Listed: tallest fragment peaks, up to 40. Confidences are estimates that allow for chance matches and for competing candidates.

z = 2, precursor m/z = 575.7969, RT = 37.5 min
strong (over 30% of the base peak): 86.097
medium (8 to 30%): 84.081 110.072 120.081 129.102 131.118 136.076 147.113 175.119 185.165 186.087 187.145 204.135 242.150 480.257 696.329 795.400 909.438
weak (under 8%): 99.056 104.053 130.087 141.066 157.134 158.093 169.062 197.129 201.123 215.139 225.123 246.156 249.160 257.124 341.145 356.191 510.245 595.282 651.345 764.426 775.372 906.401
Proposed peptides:
  IQNVTDASFR | 99%
Elemental formula: C49H79N15O17
Calculated monoisotopic mass: 1149.5778 Da
Error: +1.2 ppm
Intensity explained: 50%
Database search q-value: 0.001
Neutral mass: 1149.579 Da
Fragment annotation: 86.097 (immonium L/I), 909.438 (y8), 242.150 (b2), 696.329 (y6), 480.257 (y4), 175.119 (y1), 120.081 (immonium F), 795.400 (y7), 225.123 (b2-NH3), 595.282 (y5), 356.191 (b3), 510.245 (y9-H2O^2), 201.123 (internal VT), 158.093 (y1-NH3)

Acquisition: Conditions of this sample: organism: human gut metagenome; material: feces; clinical group: healthy; extract: protein fraction from sequential DNA/RNA/protein extraction, in-gel tryptic digest. The proteins underwent trypsin digestion. Instrument = Q Exactive HF.